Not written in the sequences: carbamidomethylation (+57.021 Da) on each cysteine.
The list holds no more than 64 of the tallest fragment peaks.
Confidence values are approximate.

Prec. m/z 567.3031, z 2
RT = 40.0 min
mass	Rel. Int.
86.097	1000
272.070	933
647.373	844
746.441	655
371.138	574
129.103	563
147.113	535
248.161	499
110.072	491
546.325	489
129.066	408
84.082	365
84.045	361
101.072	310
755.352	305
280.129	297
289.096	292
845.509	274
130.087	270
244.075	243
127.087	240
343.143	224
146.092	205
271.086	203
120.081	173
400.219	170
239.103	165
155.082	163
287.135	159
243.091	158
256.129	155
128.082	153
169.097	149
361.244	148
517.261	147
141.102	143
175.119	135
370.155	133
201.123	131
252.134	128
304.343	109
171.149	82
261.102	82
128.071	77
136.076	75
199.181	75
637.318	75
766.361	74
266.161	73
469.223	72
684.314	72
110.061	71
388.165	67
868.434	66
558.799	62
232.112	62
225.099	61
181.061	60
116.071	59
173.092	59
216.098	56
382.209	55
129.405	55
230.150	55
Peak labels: 86.097 = immonium L/I | 272.070 = b2-NH3 | 647.373 = y7 | 746.441 = y8 | 371.138 = b3-NH3 | 129.103 = y1-H2O | 147.113 = y1 | 248.161 = y2 | 546.325 = y6 | 129.066 = int(GA) | 84.082 = immonium K-NH3 | 84.045 = immonium Q-NH3 | 101.072 = a1 | 755.352 = b8-H2O | 289.096 = b2 | 845.509 = y9 | 130.087 = y1-NH3 | 271.086 = b2-H2O | 287.135 = int(TGGA) | 361.244 = y3 | 370.155 = b3-H2O | 201.123 = int(VT) | 261.102 = a2 | 469.223 = b4-H2O | 684.314 = b7-H2O | 388.165 = b3 | 868.434 = b9-H2O | 216.098 = int(TGG) | 230.150 = y2-H2O
Peptide candidates: {"QCVVTGGALTK": "99%"}
Mods: only the fixed ones
Formula: C47H84N14O16S
Matched intensity: 68%
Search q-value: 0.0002
Order taken from the database: Q1-C2, G6-A8

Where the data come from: The digestion used trypsin. The experiment used Q Exactive as its mass spectrometer.